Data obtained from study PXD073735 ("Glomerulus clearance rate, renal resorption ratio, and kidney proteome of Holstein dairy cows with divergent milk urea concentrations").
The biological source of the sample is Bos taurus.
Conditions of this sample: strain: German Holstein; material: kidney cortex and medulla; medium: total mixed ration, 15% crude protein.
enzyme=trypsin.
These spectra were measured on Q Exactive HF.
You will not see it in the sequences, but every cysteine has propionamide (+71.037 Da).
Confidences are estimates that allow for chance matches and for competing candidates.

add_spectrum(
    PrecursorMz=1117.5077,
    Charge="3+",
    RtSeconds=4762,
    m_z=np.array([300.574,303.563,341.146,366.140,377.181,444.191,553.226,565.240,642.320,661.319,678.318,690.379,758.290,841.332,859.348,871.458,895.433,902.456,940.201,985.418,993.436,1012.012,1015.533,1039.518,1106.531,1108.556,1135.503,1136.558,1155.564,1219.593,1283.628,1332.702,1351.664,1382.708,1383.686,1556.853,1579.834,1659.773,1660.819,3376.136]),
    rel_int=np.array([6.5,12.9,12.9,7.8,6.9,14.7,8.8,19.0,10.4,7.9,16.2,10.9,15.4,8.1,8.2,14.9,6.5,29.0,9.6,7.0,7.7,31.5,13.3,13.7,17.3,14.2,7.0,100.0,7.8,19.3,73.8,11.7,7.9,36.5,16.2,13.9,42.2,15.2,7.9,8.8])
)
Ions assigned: internal PDQ (341.146), internal YVN (377.181), y11 2+ (642.320), y6 (690.379), b7 (758.290), b8-H2O (841.332), b8 (859.348), y17 2+ (1012.012), y9 (1039.518), y10 (1136.558), y11 (1283.628), y12 (1382.708), y14 (1659.773)
Best match: GMHEM[Oxidation]GVTPDQETYVNYVFPSFDSIESVR 55%; or GM[Oxidation]HEMGVTPDQETYVNYVFPSFDSIESVR 35%
These differ only in where the modification sits.
Source protein: Leucine-rich PPR motif-containing protein, mitochondrial (LRPPRC, A0AAA9SR44) | Protein positions: 465-493 | Taxon: Bos taurus